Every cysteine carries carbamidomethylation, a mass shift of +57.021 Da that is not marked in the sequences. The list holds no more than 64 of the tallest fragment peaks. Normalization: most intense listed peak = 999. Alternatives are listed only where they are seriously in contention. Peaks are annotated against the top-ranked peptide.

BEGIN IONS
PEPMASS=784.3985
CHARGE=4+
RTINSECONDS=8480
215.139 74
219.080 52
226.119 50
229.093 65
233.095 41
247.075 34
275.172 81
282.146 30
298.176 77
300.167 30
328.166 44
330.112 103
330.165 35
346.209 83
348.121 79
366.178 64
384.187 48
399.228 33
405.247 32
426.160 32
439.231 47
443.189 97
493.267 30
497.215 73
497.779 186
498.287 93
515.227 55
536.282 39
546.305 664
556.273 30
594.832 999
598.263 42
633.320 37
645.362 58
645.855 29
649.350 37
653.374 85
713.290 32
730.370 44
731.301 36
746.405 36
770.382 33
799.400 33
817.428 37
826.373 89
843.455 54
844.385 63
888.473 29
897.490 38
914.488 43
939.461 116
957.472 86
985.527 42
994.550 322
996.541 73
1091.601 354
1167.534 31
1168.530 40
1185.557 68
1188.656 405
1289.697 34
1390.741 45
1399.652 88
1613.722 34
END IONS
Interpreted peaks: 275.172: y3; 346.209: y4; 653.374: y7; 897.490: y9; 994.550: y10; 497.779: y10^2; 1091.601: y11; 546.305: y11^2; 1188.656: y12; 594.832: y12^2; 1289.697: y13; 645.362: y13^2; 1390.741: y14; 384.187: b5; 515.227: b6; 731.301: b8; 844.385: b9; 957.472: b10; 1185.557: b13; 1399.652: b15; 366.178: b5-H2O; 497.215: b6-H2O; 598.263: b7-H2O; 713.290: b8-H2O; 826.373: b9-H2O; 939.461: b10-H2O; 1168.530: b13-NH3; 1613.722: b17-H2O; 215.139: int(TI); 219.080: int(DM-CO); 226.119: int(GPA); 229.093: int(GGN); 233.095: int(MT); 247.075: int(DM); 330.112: int(MTD-H2O); 330.165: int(TDL); 348.121: int(MTD); 405.247: int(PPPL); 633.320: int(PPLMGH); 649.350: int(PLMGHI)
Best match: GTGPAMTDLLGGNVDMTITTPPPLMGHIAAGK, firm, 99%
Modified residues: none; Mass error: +1.2 ppm; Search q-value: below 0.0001; Source protein: Extra-cytoplasmic Solute Receptor (bug, Q1LLH4); Protein positions: 189-220; Protein's organism: Cupriavidus metallidurans; Neutral mass: 3133.565 Da; Residues whose order the peaks leave open: G1-A5, T7-D8, G11-N13, V14-D15, M16-I18, L24-M25, G26-I28, A30-K32

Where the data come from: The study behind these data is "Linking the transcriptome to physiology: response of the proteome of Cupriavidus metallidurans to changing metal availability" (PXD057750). The sample analysed here came from Cupriavidus metallidurans CH34. Sample conditions: medium: Tris-buffered mineral salt medium with sodium gluconate. Proteolysis was carried out with trypsin. Setup: Orbitrap Exploris 480, HCD.